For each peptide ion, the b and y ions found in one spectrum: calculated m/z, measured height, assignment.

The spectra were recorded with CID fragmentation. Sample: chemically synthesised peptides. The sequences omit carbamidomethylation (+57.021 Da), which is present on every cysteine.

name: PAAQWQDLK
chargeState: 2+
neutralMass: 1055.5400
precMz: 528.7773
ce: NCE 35
masses: [169.0972, 240.1343, 252.1448, 260.1969, 345.1845, 368.1928, 375.2238, 409.2138, 444.7323, 480.2509, 503.2824, 554.2722, 682.3307, 689.3617, 797.3577, 817.4203, 888.4574, 910.4418, 959.4945]
heights: [11, 8, 1, 49, 1, 12, 10, 1, 2, 1, 10, 6, 7, 31, 100, 15, 60, 8, 18]
ion: ["b2", "b3", "y4^2+", "y2", "y5^2+", "b4", "y3", "y6^2+", "y7^2+", "y8^2+", "y4", "b5", "b6", "y5", "b7", "y6", "y7", "b8", "y8"]

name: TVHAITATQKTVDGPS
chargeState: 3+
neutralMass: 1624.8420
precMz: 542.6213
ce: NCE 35
masses: [201.1234, 203.1026, 205.1133, 260.1241, 312.1792, 338.1823, 352.1847, 375.1510, 398.2216, 409.2194, 416.2140, 462.2509, 466.7378, 474.2195, 502.2564, 522.3035, 526.2984, 575.2672, 576.8222, 623.3511, 626.3564, 644.8408, 683.8699, 694.3882, 703.3621, 712.3806, 713.3702, 760.9070, 795.4359, 831.4207, 923.4945, 932.4683, 1051.5895, 1104.5531, 1152.6372, 1251.7056]
heights: [8, 26, 3, 11, 6, 7, 4, 20, 22, 9, 8, 22, 20, 23, 29, 25, 43, 15, 12, 11, 30, 5, 100, 11, 40, 89, 24, 21, 10, 8, 5, 2, 1, 1, 1, 1]
ion: ["b2", "y2", "b4^2+", "y3", "b6^2+", "b3", "y7^2+", "y4", "b8^2+", "b4", "y8^2+", "b9^2+", "y9^2+", "y5", "y10^2+", "b5", "b10^2+", "y6", "b11^2+", "b6", "b12^2+", "y13^2+", "b13^2+", "b7", "y7", "b14^2+", "y14^2+", "b15^2+", "b8", "y8", "b9", "y9", "b10", "y11", "b11", "b12"]

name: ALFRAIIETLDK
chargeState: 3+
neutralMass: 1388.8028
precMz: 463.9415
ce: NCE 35
masses: [147.1128, 185.1284, 188.1155, 238.6394, 262.1397, 280.1712, 303.1607, 332.1969, 336.7132, 359.7027, 375.2238, 393.2552, 416.2448, 451.7633, 457.7766, 476.2715, 488.2980, 508.3004, 529.8138, 559.3351, 564.8424, 603.3481, 605.3141, 622.3559, 659.8901, 672.4191, 718.3981, 785.5032, 831.4822, 902.5193, 914.5458, 1015.5935]
heights: [1, 7, 1, 1, 2, 1, 1, 1, 12, 8, 2, 9, 1, 1, 1, 6, 1, 2, 2, 2, 1, 100, 14, 1, 3, 11, 15, 2, 1, 1, 1, 1]
ion: ["y1", "b2", "y3^2+", "y4^2+", "y2", "b5^2+", "y5^2+", "b3", "b6^2+", "y6^2+", "y3", "b7^2+", "y7^2+", "y8^2+", "b8^2+", "y4", "b4", "b9^2+", "y9^2+", "b5", "b10^2+", "y10^2+", "y5", "b11^2+", "y11^2+", "b6", "y6", "b7", "y7", "y8", "b8", "b9"]

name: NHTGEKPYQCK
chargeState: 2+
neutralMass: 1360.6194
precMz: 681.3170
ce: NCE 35
masses: [252.1091, 270.1141, 307.1435, 334.1616, 348.1627, 353.1568, 410.1783, 412.2102, 435.2020, 464.2196, 505.2422, 528.2489, 539.2208, 555.7661, 598.2654, 608.2642, 624.2955, 667.3158, 695.3181, 764.3686, 823.4131, 927.4319, 952.4557, 1009.4772, 1055.4905, 1110.5248, 1215.5211]
heights: [45, 7, 13, 11, 15, 22, 17, 7, 18, 14, 17, 22, 33, 31, 7, 43, 45, 38, 48, 11, 36, 9, 7, 100, 21, 80, 31]
ion: ["b2", "b5^2+", "y2", "b6^2+", "y5^2+", "b3", "b4", "y6^2+", "y3", "b8^2+", "y8^2+", "b9^2+", "b5", "y9^2+", "y4", "b10^2+", "y10^2+", "b6", "y5", "b7", "y6", "b8", "y7", "y8", "b9", "y9", "b10"]

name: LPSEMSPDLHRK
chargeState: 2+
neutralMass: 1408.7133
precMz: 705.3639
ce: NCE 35
masses: [211.1441, 298.1761, 303.2139, 383.2219, 427.2187, 440.2728, 492.2582, 553.3569, 554.2606, 556.7795, 558.2592, 600.2955, 632.3112, 645.2913, 648.8219, 668.3839, 742.3440, 765.4366, 852.4686, 857.3710, 970.4550, 983.5091, 1107.5139, 1112.5518, 1199.5837, 1263.6150, 1296.6365]
heights: [2, 3, 9, 5, 11, 11, 5, 60, 21, 9, 22, 41, 24, 13, 100, 7, 2, 42, 41, 37, 3, 26, 8, 10, 16, 5, 1]
ion: ["b2", "b3", "y2", "y6^2+", "b4", "y3", "y8^2+", "y4", "b10^2+", "y9^2+", "b5", "y10^2+", "b11^2+", "b6", "y11^2+", "y5", "b7", "y6", "y7", "b8", "b9", "y8", "b10", "y9", "y10", "b11", "y11"]